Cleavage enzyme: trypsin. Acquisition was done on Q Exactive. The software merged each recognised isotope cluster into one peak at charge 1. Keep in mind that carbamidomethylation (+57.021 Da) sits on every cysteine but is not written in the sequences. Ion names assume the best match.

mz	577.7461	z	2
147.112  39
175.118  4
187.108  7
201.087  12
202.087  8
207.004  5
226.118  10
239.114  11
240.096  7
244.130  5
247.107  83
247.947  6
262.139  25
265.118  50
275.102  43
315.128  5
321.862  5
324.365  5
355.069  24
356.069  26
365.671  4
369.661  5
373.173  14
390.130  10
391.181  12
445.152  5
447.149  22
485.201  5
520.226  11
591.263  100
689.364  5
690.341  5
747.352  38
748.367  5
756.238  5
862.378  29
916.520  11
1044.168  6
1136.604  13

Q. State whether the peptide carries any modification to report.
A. No reportable modification.

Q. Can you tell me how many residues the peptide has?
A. It has 10 residues.

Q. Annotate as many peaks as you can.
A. y1 = 147.11, AE internal = 201.09, y2-18 = 244.13, y2 = 262.14, a2 = 265.12, b2-18 = 275.10, y7-17^2+ = 365.67, y3-18 = 373.17, b3-18 = 390.13, y3 = 391.18, b4-18 = 447.15, y4 = 520.23, y5 = 591.26, y7 = 747.35, y8 = 862.38

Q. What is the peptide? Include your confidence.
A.
1. EYDGVAEEDK [99%]